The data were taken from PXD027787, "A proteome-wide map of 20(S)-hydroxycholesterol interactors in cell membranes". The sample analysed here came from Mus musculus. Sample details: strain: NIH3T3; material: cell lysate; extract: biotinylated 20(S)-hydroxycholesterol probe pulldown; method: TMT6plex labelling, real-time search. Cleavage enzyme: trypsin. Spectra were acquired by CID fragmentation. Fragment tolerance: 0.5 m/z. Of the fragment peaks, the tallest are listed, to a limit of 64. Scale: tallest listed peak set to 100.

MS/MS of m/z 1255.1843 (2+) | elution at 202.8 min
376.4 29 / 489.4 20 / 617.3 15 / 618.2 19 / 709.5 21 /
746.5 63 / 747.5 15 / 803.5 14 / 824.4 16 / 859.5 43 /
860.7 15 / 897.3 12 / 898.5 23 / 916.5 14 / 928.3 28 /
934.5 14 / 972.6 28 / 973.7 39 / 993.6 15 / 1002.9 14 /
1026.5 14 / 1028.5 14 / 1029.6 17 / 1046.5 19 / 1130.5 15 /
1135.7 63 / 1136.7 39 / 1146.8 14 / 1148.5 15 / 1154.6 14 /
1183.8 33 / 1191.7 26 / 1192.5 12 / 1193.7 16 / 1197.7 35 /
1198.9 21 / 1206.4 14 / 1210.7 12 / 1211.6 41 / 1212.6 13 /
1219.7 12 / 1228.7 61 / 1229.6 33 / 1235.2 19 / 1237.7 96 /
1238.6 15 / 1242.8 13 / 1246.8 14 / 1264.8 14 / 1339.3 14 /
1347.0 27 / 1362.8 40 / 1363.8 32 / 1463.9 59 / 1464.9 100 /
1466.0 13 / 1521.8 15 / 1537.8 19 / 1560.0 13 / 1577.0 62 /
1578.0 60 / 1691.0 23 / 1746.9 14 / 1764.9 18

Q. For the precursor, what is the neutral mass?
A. 2508.354 Da, calculated as (m/z − 1.00728) × 2.

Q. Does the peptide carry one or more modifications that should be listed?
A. Yes, as follows: a TMT 6/10/11-plex tag on K20.

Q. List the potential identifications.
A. TTGSTENEILTVQYLLEQIK[TMT6plex], probability 99%

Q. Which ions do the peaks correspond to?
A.
y1 376.4
y2 489.4
y3 617.3
y4 746.5
y5 859.5
y6 972.6
y7 1135.7
y9 1362.8
y10 1463.9
y11 1577.0
b10 1046.5
b14 1537.8
y11-NH3 1560.0
b9-NH3 916.5
b10-H2O 1028.5
b11-NH3 1130.5
b12-H2O 1228.7
b16-NH3 1746.9
y4 isotope 747.5
y7 isotope 1136.7
b12-H2O isotope 1229.6
y9 isotope 1363.8
y11 isotope 1578.0

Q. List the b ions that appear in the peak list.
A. b10 and b14.

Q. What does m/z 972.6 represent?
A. The peak at m/z 972.6 is the ion y6, which here means the last 6 residues (LLEQIK), charge 1+.

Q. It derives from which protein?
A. Endoplasmic reticulum metallopeptidase 1 (Ermp1, Q3UVK0), residues 120 to 139.